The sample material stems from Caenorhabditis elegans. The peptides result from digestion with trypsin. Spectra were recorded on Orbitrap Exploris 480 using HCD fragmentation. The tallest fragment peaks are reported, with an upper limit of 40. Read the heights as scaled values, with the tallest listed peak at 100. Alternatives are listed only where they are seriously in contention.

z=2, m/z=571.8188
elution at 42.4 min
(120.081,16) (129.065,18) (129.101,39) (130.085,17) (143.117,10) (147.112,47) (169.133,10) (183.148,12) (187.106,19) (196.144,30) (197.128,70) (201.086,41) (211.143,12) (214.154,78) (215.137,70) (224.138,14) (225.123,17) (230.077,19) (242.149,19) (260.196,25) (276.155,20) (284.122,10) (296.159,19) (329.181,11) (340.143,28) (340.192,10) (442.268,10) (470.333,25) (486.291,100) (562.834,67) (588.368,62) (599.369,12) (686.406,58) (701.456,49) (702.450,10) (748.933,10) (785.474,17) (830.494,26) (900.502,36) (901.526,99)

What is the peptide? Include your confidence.
EIDVSIPIEK
Confidence: 0.99
Could also be: -

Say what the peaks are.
{"y1": 147.11, "y2": 276.16, "y4": 486.29, "y5": 599.37, "y6": 686.41, "y7": 785.47, "y8": 900.50, "y1-18": 129.10, "y1-17": 130.09, "b2-18": 225.12, "a2": 215.14}